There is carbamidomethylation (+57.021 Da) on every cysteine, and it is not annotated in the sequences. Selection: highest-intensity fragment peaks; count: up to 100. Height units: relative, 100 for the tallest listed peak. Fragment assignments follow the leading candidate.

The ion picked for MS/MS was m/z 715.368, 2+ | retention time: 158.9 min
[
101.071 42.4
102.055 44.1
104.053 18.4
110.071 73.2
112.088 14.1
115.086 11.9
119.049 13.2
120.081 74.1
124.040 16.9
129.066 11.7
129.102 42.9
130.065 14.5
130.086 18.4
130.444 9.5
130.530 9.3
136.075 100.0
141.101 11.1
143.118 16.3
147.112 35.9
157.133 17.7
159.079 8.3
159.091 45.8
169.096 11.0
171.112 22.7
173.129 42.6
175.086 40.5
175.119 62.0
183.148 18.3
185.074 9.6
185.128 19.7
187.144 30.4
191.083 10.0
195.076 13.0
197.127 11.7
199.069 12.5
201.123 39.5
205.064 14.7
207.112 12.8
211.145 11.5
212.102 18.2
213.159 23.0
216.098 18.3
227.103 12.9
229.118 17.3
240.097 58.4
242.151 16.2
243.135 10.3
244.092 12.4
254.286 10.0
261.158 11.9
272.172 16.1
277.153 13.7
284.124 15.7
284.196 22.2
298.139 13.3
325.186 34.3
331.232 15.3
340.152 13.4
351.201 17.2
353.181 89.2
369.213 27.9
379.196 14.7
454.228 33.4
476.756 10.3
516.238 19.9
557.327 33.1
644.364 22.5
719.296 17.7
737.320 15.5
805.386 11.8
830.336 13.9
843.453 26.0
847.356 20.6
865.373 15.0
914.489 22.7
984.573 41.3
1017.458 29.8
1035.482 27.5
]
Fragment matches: [(147.112, "y1"), (331.232, "y3"), (557.327, "y5"), (644.364, "y6"), (843.453, "y8"), (914.489, "y9"), (240.097, "b2"), (353.181, "b3"), (516.238, "b4"), (129.102, "y1-H2O"), (130.086, "y1-NH3"), (212.102, "a2"), (325.186, "a3"), (298.139, "int(PEA)"), (101.071, "imm. Q"), (102.055, "imm. E"), (136.075, "imm. Y")]
Rank 1: [-17.0265]-QQLYAAQSPEALK (99%)
Mods: cyclisation to pyroglutamate on the N-terminus; Molecular formula: C64H100N16O21; Explained intensity: 34%; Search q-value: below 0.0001; Protein: Fido domain-containing protein (BB0907, A0A0H3LJJ5); Taxon: Bordetella bronchiseptica

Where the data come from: Sample organism: Bordetella bronchiseptica. Sample details: material: cells; medium: Stainer-Scholte medium. The protein sample was treated with trypsin for digestion. The mass spectrometer used for acquisition was Q Exactive.